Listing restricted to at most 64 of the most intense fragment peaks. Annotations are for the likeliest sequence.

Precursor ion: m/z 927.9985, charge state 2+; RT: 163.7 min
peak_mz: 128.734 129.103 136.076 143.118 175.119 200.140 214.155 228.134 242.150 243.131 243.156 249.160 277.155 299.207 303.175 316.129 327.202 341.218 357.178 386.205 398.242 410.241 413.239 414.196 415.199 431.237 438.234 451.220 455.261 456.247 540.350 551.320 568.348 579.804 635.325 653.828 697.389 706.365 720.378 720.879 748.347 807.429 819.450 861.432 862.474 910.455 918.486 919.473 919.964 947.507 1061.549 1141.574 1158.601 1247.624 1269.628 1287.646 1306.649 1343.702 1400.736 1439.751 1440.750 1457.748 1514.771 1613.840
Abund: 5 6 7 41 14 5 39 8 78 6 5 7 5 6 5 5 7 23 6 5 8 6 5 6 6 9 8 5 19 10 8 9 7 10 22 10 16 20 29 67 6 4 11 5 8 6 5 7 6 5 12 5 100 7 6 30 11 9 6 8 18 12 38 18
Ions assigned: 1158.60 is y(10), 242.15 is b(2), 143.12 is a(1), 214.16 is a(2), 1514.77 is y(14), 1287.65 is y(11), 720.38 is y(13)-H2O²⁺, 341.22 is b(3), 635.33 is y(5), 706.37 is y(6), 455.26 is b(5), 1613.84 is y(15), 697.39 is b(7), 175.12 is y(1), 1457.75 is y(13), 1061.55 is y(9), 819.45 is y(7), 579.80 is y(10)²⁺, 431.24 is y(3), 228.13 is int(AVG), 1439.75 is y(13)-H2O, 398.24 is b(4), 540.35 is a(6), 327.20 is int(VGGL), 919.47 is p-NH3²⁺, 568.35 is b(6), 357.18 is int(GGLE), 1269.63 is y(11)-H2O, 1400.74 is y(12), 1141.57 is y(10)-NH3, 947.51 is y(8), 303.18 is y(2), 807.43 is y(15)²⁺
Hits:
1. (+57.02)-LAVGGLEPNQLAGFQQR - uncertain
Precursor neutral mass: 1853.982 Da

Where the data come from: For digestion, trypsin was used. MS/MS on Q Exactive, fragmentation by HCD.